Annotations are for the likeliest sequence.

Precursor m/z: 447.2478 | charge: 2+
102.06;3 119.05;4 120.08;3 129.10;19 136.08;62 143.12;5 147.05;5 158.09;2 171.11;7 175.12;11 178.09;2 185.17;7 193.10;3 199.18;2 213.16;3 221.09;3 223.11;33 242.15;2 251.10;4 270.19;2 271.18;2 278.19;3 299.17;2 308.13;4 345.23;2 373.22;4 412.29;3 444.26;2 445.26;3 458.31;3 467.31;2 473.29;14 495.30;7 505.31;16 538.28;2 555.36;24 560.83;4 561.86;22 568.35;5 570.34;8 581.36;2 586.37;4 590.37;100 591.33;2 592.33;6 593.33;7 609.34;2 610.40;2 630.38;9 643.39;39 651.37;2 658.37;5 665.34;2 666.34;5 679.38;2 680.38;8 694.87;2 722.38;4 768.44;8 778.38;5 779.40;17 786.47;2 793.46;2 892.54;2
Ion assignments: 136.08 is imm. Y, 643.39 is y6, 223.11 is a2, 473.29 is y4, 175.12 is y1, 251.10 is b2, 308.13 is b3, 586.37 is y5, 345.23 is y3, 299.17 is internal-GIQ, 158.09 is y1-NH3
Interpretation: SYGIQVAR
Estimated confidence: confident, 99%
Chemical formula: C39H64N12O12
Calculated monoisotopic mass: 892.4767 Da
Error: +4.9 ppm
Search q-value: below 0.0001
Protein: DNA mismatch repair protein MutS (mutS, A0A8S0WGJ1)
Species: Acididesulfobacillus acetoxydans
Order not fixed by the main ion series: S1-Y2, V6-A7
Another precursor seems to contribute: RLPQYKPAVLR, 3+, precursor 447.61. Ions: 270.19 is b2, 458.31 is y4, 495.30 is b4, 555.36 is y5, 658.37 is b5, 786.47 is b6

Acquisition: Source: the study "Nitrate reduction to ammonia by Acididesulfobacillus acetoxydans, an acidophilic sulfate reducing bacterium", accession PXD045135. The biological source of the sample is Acididesulfobacillus acetoxydans. The peptides come from proteins digested with trypsin. For these measurements the instrument was Orbitrap Exploris 480 and fragmentation was done by HCD.